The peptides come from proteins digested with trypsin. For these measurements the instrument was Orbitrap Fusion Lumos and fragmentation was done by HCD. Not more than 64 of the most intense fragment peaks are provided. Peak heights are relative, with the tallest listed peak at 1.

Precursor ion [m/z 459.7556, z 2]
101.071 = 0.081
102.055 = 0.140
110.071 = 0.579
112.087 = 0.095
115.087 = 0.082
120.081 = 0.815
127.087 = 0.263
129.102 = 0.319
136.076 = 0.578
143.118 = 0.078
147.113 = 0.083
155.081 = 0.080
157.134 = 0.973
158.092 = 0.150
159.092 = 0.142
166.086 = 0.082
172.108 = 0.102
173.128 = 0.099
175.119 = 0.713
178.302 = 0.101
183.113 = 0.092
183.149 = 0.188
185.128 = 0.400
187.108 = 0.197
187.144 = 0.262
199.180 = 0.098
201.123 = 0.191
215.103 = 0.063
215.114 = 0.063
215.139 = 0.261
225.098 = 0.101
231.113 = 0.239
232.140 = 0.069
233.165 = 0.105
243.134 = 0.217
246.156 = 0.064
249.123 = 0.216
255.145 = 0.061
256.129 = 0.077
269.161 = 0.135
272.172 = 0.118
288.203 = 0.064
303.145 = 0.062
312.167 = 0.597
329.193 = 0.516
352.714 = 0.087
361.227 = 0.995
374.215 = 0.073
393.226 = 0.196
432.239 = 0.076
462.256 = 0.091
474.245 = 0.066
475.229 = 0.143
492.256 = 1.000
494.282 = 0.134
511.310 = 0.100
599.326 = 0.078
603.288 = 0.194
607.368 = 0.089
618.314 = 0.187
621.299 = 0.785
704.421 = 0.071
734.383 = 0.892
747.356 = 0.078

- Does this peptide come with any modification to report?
  No, there is none to report.

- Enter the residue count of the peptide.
  A total of 8 residues.

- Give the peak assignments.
  y1 +R = 175.12, y2 +G = 232.14, y3 +P = 329.19, y4 +Y = 492.26, y5 +E = 621.30, y6 +L = 734.38, b2 +AL = 185.13, y1-NH3 = 158.09, y2-NH3 = 215.11, y3-NH3 = 312.17, y4-H2O = 474.25, y4-NH3 = 475.23, y5-H2O = 603.29, a2 = 157.13, internal PG-CO = 127.09, internal PG = 155.08, internal LE-CO = 215.14, internal LE = 243.13, imm E = 102.06, imm R-NH3 = 112.09, imm Y = 136.08

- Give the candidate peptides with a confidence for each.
  #1 ALLEYPGR | 99%